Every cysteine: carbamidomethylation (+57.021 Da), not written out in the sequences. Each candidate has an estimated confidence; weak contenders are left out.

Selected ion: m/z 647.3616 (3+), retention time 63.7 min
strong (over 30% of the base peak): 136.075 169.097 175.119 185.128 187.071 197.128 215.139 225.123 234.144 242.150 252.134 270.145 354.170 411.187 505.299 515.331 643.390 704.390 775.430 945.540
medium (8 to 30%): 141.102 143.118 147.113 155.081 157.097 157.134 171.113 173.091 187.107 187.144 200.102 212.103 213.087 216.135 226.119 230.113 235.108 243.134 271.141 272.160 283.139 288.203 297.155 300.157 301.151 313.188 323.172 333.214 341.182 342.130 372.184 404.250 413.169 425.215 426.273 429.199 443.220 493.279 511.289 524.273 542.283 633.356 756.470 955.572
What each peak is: 147.113 = y1 | 234.144 = y2 | 333.214 = y3 | 404.250 = y4 | 505.299 = y5 | 633.356 = y6 | 704.390 = y7 | 775.430 = y8 | 945.540 = y10 | 243.134 = b2 | 429.199 = b4 | 542.283 = b5 | 216.135 = y2-H2O | 225.123 = b2-H2O | 354.170 = b3-H2O | 411.187 = b4-H2O | 524.273 = b5-H2O | 215.139 = a2 | 242.150 = internal ALG | 252.134 = internal PAT-H2O | 270.145 = internal PAT | 271.141 = internal AAQ | 272.160 = internal TAV | 283.139 = internal AQT-H2O | 300.157 = internal IEG | 301.151 = internal AQT | 313.188 = internal GLAA | 341.182 = internal PATA | 511.289 = internal PATALG
Matches: {"EIEGLPATALGLAAQTAVSK": "99%"}
Theoretical neutral mass: 1939.0626 Da
Share of listed intensity explained: 53%
Order not fixed by the main ion series: E1-I2, E3-G4, P6-L10, G11-L12

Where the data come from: Cleavage enzyme: trypsin. Which fragmentation method? HCD.